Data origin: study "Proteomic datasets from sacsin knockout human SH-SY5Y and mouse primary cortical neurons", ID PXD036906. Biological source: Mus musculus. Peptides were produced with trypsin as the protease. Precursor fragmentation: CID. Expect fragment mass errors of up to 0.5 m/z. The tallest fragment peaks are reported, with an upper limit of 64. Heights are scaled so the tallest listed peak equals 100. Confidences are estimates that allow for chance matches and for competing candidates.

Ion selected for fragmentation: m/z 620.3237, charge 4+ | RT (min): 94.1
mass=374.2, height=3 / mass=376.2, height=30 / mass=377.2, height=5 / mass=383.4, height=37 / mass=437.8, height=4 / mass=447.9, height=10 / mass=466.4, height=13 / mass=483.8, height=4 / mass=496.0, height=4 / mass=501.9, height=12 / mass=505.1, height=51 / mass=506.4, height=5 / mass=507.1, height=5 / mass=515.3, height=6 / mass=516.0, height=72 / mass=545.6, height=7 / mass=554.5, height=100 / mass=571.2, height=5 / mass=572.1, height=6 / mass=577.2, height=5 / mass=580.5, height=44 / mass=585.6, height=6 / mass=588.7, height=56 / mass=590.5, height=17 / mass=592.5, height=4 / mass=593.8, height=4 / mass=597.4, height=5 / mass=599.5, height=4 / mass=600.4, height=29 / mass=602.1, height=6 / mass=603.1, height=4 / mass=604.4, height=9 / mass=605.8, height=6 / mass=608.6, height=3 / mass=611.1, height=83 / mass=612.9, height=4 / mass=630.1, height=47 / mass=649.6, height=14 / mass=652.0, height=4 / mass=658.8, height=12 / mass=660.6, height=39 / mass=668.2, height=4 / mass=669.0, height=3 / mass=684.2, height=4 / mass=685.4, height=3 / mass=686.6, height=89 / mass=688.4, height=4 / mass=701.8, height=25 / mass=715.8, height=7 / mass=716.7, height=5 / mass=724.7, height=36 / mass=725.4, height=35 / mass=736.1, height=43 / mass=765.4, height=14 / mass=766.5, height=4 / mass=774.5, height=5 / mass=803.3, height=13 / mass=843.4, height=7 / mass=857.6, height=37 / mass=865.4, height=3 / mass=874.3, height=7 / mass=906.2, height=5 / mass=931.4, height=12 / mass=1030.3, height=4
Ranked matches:
- [TMT6plex]-NETGGGEGVEVLVNEPYEK[TMT6plex], probability 0.99
Molecular formula: C102[13C]8H174N24[15N]2O38; Theoretical neutral mass: 2477.2691 Da; Protein match: Phosphatidylinositol transfer protein alpha isoform (Pitpna, P53810); Position in protein: 32-50; Organism: Mus musculus
Fragment ions: 376.2 is y1, 377.2 is y1 M+1, 383.4 is y4 2+, 447.9 is y5 2+, 466.4 is b8 2+, 505.1 is y2 or y6 2+, 516.0 is b9 2+, 554.5 is y7 2+, 580.5 is b10 2+, 611.1 is y8 2+, 630.1 is b11 2+, 660.6 is y9 2+, 686.6 is b12 2+, 688.4 is b5, 724.7 is y10 2+, 736.1 is b13 2+, 765.4 is y4, 766.5 is y4 M+1, 774.5 is y11 2+, 803.3 is y12 2+, 857.6 is b15 2+, 874.3 is b7, 931.4 is b8